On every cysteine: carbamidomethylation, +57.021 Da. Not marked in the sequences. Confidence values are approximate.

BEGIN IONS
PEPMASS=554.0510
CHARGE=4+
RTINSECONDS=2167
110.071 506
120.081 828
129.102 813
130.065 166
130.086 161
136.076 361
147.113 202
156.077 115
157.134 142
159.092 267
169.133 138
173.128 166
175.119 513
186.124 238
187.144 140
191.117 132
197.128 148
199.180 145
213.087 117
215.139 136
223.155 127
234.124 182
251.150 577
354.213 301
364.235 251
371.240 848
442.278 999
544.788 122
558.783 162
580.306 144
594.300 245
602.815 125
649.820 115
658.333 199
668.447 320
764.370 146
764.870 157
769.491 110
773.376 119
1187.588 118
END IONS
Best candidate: LHLHKEDGWAQETLLAPVR, very strong
Modified residues: none
Molecular formula: C100H157N29O28
Cleavages seen: 10 of 18
Neutral mass: 2212.175 Da
Peak labels:
175.119 y1
371.240 y3
186.124 y3++
442.278 y4
668.447 y6
769.491 y7
251.150 b2
364.235 b3
558.783 b9++
1187.588 b10
594.300 b10++
658.333 b11++
773.376 b13++
354.213 y3-NH3
649.820 b11-NH3++
764.370 b13-H2O++
764.870 b13-NH3++
223.155 a2
169.133 int PV-CO
187.144 int TL-CO
197.128 int PV
215.139 int TL
110.071 imm. H
159.092 imm. W

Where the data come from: Recorded for this sample: run type: standard. Fragmentation by HCD. No biological sample was used; the peptides were synthesised.